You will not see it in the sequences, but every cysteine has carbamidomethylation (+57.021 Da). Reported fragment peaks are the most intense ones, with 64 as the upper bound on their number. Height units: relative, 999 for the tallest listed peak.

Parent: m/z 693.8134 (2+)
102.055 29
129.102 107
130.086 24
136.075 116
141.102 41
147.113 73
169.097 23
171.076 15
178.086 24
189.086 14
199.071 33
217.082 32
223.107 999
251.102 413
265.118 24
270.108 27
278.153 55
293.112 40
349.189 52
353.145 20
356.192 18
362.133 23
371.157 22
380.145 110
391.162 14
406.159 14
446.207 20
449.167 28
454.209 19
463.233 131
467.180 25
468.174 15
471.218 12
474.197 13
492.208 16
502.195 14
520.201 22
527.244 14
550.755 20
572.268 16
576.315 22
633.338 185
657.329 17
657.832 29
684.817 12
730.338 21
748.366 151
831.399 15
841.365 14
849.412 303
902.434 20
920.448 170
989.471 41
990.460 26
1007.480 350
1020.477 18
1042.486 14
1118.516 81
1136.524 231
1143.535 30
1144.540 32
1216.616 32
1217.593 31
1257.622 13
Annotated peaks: 147.113: y1, 278.153: y2, 349.189: y3, 463.233: y4, 576.315: y5, 633.338: y6, 748.366: y7, 849.412: y8, 920.448: y9, 1007.480: y10, 1136.524: y11, 251.102: b2, 380.145: b3, 467.180: b4, 129.102: y1-18, 130.086: y1-17, 446.207: y4-17, 831.399: y8-18, 902.434: y9-18, 989.471: y10-18, 990.460: y10-17, 1118.516: y11-18, 362.133: b3-18, 449.167: b4-18, 520.201: b5-18, 223.107: a2, 189.086: int(ES-28), 199.071: int(ES-18), 217.082: int(ES), 265.118: int(YE-28), 293.112: int(YE), 356.192: int(GINA), 102.055: immonium E, 136.075: immonium Y
Proposed peptide: SYESATDGINAMK
Chance of being right: 0.99
Not ruled out: none
Theoretical neutral mass: 1385.6133 Da | Precursor error: -0.8 ppm | Protein match: Neuropeptide (NEZAVI_LOCUS15768, A0A9P0MZJ6) | Protein's organism: Nezara viridula | Neutral mass: 1385.612 Da | Order not shown by the fragments: S1-Y2

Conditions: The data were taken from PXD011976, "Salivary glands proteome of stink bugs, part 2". Species: Nezara viridula. Salivary gland proteomes of two phytophagous stink bugs, the invasive brown marmorated stink bug and the native southern green stink bug, were characterised by LC-MS/MS to compare salivary protein functions relevant to plant-insect interactions. This part of the dataset holds the southern green stink bug sample. Sample conditions: material: salivary glands; sex and stage: mature female; extract: soluble protein extract, trypsin digest. Digestion: trypsin. MS/MS acquired on Q Exactive Plus.